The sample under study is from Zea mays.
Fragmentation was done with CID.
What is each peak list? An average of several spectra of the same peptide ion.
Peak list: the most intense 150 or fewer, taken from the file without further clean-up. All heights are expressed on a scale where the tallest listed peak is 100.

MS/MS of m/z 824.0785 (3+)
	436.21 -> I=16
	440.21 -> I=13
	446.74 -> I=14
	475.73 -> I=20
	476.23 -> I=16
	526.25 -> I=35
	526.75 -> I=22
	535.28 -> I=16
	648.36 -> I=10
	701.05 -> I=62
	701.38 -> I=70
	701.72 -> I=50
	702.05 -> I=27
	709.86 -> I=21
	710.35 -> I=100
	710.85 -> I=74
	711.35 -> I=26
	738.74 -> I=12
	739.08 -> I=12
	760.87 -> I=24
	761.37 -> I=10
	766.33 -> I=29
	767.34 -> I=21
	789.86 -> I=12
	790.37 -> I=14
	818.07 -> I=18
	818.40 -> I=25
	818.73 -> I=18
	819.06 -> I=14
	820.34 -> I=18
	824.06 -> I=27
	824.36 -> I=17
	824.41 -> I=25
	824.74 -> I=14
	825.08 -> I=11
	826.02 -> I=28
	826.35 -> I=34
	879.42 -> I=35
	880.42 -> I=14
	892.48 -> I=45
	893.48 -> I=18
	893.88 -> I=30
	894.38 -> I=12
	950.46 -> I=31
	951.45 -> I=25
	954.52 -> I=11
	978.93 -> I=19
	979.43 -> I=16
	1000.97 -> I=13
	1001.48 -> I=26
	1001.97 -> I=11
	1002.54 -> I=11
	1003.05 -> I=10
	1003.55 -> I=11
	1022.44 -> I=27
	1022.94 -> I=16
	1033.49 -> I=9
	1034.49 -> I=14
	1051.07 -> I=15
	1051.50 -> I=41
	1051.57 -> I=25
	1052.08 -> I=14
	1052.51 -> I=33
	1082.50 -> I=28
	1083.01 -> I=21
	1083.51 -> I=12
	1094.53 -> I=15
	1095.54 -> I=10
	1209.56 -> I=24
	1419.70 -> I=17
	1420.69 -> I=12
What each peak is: 436.21 [y4]; 535.28 [y5 +V]; 648.36 [y6 +I]; 892.48 [y8 +PF]; 446.74 [y8^2+]; 1094.53 [y10 +N(deam)S]; 1209.56 [y11 +D]; 1419.70 [y13 +PI]; 710.35 [y13^2+]; 760.87 [y14^2+ +T]; 766.33 [b8]; 879.42 [b9 +I]; 440.21 [b9^2+]; 950.46 [b10 +A]; 475.73 [b10^2+]; 1051.50 [b11 +T]; 526.25 [b11^2+]; 789.86 [b16^2+]; 1033.49 [b11-H2O]; 818.07 [parent-H2O^3+]; 824.06 [parent^3+]; 476.23 [b10^2+ iso1]; 526.75 [b11^2+ iso1]; 710.85 [y13^2+ iso1]; 711.35 [y13^2+ iso2]; 761.37 [y14^2+ iso1]; 767.34 [b8 iso1]; 790.37 [b16^2+ iso1]; 818.40 [parent-H2O^3+ iso1]; 818.73 [parent-H2O^3+ iso2]; 819.06 [parent-H2O^3+ iso3]; 824.41 [parent^3+ iso1]; 824.74 [parent^3+ iso2]; 825.08 [parent^3+ iso3]; 880.42 [b9 iso1]; 893.48 [y8 iso1]; 951.45 [b10 iso1]; 1052.51 [b11 iso1]; 1095.54 [y10 iso1]; 1420.69 [y13 iso1]
ID: GHNGEVTAIATPIDN(deam)SPFIVSSSR, fairly confident, 90%
Modified residues: deamidation on N15
Molecular formula: C106H168N30O38
Monoisotopic mass: 2469.2136 Da
Share of listed intensity explained: 58%
Stretches of unproven order: G1-A8, P12-I13, N15-S16, P17-F18, S21-R24